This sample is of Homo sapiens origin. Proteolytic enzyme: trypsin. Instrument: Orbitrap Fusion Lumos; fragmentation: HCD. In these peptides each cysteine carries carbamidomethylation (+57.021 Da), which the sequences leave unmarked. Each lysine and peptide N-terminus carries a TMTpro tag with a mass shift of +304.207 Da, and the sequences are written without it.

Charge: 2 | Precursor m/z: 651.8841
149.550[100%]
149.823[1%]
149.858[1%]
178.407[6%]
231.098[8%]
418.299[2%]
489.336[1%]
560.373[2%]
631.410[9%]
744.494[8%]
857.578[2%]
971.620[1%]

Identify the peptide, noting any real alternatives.
IAAAILNTPD (prob. 99%)

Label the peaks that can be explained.
231.098 -> y2+, 418.299 -> b1+, 489.336 -> b2+, 560.373 -> b3+, 631.410 -> b4+, 744.494 -> b5+, 857.578 -> b6+, 971.620 -> b7+

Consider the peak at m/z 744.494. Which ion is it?
The peak at m/z 744.494 is assigned to b5+, which represents the first 5 residues (IAAAI), charge 1+.

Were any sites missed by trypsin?
There are none.

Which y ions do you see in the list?
y2.

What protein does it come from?
Aspartate aminotransferase, mitochondrial (GOT2, P00505), residues 326 to 335.